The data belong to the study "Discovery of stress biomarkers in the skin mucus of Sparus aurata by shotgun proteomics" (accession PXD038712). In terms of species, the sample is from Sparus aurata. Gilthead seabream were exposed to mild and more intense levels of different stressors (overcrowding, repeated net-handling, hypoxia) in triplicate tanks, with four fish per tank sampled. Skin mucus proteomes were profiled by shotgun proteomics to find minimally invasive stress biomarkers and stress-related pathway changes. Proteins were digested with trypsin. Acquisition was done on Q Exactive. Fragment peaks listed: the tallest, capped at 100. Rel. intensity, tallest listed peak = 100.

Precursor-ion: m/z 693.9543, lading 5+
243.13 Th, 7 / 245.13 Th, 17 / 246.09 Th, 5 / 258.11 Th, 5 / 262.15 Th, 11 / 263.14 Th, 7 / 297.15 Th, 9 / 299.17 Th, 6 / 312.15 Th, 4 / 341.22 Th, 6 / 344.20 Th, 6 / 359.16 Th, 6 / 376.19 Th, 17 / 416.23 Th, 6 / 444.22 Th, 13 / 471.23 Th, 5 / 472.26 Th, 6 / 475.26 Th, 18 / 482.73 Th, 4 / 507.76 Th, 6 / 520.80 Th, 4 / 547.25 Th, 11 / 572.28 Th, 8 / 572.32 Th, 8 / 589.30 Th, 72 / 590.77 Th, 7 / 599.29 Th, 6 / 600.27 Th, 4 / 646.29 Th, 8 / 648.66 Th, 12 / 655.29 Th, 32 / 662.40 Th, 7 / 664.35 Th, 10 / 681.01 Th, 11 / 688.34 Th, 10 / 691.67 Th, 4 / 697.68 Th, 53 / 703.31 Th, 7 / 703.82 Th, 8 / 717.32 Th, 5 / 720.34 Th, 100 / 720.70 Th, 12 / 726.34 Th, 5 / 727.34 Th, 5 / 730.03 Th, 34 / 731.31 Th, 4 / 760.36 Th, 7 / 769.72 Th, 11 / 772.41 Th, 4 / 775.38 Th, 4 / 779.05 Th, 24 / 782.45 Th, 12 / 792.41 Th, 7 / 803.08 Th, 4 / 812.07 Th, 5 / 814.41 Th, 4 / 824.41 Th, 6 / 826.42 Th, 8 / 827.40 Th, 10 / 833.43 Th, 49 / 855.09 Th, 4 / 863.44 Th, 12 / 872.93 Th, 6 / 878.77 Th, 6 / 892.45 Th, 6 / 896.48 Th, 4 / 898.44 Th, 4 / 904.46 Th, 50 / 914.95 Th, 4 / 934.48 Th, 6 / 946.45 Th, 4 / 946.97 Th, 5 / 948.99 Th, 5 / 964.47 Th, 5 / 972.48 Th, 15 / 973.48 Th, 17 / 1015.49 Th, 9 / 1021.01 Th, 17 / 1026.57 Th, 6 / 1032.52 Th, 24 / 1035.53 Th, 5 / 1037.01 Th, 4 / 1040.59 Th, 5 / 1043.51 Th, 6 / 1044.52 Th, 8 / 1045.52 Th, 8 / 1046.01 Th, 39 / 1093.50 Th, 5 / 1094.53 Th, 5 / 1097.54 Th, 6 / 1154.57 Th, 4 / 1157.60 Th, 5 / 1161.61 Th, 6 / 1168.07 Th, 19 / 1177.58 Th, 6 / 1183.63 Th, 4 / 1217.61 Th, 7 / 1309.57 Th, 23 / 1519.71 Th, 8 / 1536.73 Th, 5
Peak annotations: y2 +SR (262.15) | y3 +N (376.19) | y4 +V (475.26) | y5 +N (589.30) | y6 +M (720.34) | y7 +L (833.43) | y8 +A (904.46) | y9 +Q (1032.52) | b2 +YV (263.14) | b4 +AH (471.23) | b5 +Q (599.29) | b7 +VE (827.40) | b8 +H (964.47) | b8++ (482.73) | b9 +E (1093.50) | b9++ (547.25) | b10++ +S (590.77) | b11 +E (1309.57) | b11++ (655.29) | b12++ +P (703.82) | b13 +L (1519.71) | b13++ (760.36) | b14++ +K (824.41) | b15++ +P (872.93) | b18++ +GAA (972.48) | b18+++ (648.66) | b19++ +F (1046.01) | b19+++ (697.68) | b20+++ +P (730.03) | b21++ +F (1168.07) | b21+++ (779.05) | b22++ +V (1217.61) | b22+++ (812.07) | y3-NH3 (359.16) | y5-NH3 (572.28) | y6-NH3 (703.31) | y8-NH3++ (444.22) | y9-NH3 (1015.49) | y9-H2O++ (507.76) | b2-H2O (245.13) | b8-H2O (946.45) | b11-H2O++ (646.29) | b19-H2O++ (1037.01) | internal MN (246.09) | internal PGAA (297.15) | internal VQA (299.17) | internal PFV (344.20) | internal PFVQ (472.26)
Peptide candidates:
* YVAHQVEHESEPLKPGAAFPFVQALMNVNSR - 99%
Theoretical neutral mass: 3464.7299 Da; Explained intensity: 71%; Taxon: Sparus aurata; Residues whose order the peaks leave open: Y1-V2, A3-H4, V6-E7, G16-A18, S30-R31